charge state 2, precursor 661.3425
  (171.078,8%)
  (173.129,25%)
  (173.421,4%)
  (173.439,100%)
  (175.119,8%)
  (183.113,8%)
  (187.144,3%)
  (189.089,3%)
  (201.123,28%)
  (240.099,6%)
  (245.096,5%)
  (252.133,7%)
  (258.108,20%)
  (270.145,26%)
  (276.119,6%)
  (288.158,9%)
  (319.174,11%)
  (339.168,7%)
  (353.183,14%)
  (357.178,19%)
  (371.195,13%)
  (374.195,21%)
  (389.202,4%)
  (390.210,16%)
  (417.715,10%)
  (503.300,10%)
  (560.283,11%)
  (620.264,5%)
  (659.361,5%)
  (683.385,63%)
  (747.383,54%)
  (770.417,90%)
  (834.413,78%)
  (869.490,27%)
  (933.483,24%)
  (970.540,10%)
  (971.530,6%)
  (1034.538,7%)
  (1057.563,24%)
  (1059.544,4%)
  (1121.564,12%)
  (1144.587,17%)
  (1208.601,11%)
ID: ISSTVSPM[+15.9949]IASGR
Posterior probability: 99%
PTMs: oxidation on M8; Theoretical neutral mass: 1320.6708 Da; Share of listed intensity explained: 75%; Bond coverage: 10 of 12; Taxon: Clostridioides difficile; Order taken from the database: P7-M8, S11-G12
Ion assignments: [(171.078, "int(ST-H2O)"), (173.129, "a2"), (175.119, "y1"), (183.113, "b2-H2O"), (189.089, "int(ST)"), (201.123, "b2"), (245.096, "int(PM[+15.9949])"), (258.108, "int(SST-H2O)"), (270.145, "b3-H2O"), (276.119, "int(SST)"), (288.158, "b3"), (319.174, "y3"), (371.195, "b4-H2O"), (374.195, "y7^2+"), (389.202, "b4"), (390.210, "y4"), (417.715, "y8^2+"), (503.300, "y5"), (683.385, "y7-CH4SO"), (747.383, "y7"), (770.417, "y8-CH4SO"), (834.413, "y8"), (869.490, "y9-CH4SO"), (933.483, "y9"), (970.540, "y10-CH4SO"), (1034.538, "y10"), (1057.563, "y11-CH4SO"), (1121.564, "y11"), (1208.601, "y12")]

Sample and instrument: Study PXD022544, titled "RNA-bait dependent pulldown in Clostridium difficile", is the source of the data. Taxon: Clostridioides difficile 630. Recorded for this sample: strain: 630; material: cell lysate; extract: RNA-bait pull-down eluate (streptavidin beads). The peptides come from proteins digested with trypsin. Data were collected with HCD fragmentation on Orbitrap Fusion.